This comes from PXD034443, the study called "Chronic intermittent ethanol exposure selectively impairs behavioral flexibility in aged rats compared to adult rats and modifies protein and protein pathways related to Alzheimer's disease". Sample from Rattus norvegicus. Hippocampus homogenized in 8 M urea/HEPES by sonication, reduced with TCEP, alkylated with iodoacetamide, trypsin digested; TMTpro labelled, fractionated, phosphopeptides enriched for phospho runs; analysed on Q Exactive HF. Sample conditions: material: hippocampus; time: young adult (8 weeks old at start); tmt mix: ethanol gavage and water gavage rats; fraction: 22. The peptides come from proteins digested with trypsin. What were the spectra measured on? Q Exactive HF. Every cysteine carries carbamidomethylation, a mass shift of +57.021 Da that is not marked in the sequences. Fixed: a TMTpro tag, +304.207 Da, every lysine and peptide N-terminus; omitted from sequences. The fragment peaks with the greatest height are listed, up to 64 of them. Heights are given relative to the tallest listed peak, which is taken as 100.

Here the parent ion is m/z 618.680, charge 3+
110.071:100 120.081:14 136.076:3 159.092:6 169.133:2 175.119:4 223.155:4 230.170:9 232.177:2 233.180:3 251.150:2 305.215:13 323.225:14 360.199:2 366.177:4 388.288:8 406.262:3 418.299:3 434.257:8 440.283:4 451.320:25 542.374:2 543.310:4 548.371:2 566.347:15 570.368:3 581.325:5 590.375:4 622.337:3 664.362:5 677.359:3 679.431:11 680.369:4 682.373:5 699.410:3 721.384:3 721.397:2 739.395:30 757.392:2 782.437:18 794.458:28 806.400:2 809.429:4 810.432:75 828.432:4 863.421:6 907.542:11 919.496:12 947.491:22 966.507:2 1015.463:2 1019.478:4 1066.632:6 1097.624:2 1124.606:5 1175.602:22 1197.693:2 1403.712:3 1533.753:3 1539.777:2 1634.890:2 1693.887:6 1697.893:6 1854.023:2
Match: EFTGAHIDIDK [confident, 99%]
PTMs: only the fixed ones; Bond coverage: 10 of 10; Source protein: Ankyrin repeat domain-containing protein 17 (Ankrd17, A0A8I6AAR9); Location: 1763-1773; Species: Rattus norvegicus; Order not shown by the fragments: none
Identified fragments: 110.071 H immonium | 120.081 F immonium | 223.155 int(HI-CO) | 251.150 int(HI) | 305.215 cleaved tag | 366.177 int(HID) | 406.262 a1 | 434.257 b1 | 451.320 y1 | 566.347 y2 | 581.325 b2 | 664.362 b3-H2O | 679.431 y3 | 682.373 b3 | 721.384 b4-H2O | 739.395 b4 | 782.437 a5 | 794.458 y4 | 810.432 b5 | 907.542 y5 | 919.496 a6 | 947.491 b6 | 1097.624 y7-H2O | 1175.602 b8 | 1403.712 b10 | 1854.023 p